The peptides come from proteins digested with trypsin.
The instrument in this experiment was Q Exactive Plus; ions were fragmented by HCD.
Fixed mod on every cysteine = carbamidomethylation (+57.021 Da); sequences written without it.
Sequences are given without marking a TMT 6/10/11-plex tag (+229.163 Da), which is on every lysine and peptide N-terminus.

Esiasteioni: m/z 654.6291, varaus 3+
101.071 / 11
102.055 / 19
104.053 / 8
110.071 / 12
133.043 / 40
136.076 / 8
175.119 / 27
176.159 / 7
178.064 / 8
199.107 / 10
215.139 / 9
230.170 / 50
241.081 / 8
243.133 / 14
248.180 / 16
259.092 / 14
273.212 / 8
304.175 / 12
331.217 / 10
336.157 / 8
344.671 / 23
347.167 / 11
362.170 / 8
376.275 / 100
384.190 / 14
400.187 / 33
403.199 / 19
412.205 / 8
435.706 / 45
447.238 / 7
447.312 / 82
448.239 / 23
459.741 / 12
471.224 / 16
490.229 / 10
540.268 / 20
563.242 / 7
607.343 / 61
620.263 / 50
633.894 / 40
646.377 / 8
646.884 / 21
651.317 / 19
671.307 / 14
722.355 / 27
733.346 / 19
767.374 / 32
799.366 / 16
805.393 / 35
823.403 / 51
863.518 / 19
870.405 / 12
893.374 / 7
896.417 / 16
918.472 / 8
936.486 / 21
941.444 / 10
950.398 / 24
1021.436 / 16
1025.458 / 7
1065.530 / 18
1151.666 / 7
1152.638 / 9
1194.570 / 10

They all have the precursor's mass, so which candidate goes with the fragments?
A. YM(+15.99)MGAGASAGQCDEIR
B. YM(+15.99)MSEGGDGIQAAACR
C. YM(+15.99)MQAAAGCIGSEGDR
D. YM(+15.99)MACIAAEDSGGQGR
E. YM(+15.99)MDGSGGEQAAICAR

Selected: C, YM(+15.99)MQAAAGCIGSEGDR. Matching b and y ions: 4 for A, 3 for B, 13 for C, 3 for D and 3 for E.

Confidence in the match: high
Assignments: imm Q (101.071), imm E (102.055), imm M (104.053), imm C(cam) (133.043), imm Y (136.076), y1 (175.119), intact tag (230.170), y3 (347.167), b2 (540.268), y5 (563.242), y6 (620.263), b3 (671.307), y7 (733.346), b4 (799.366), b5 (870.405), y8 (893.374), b6 (941.444), y9 (950.398), y10 (1021.436)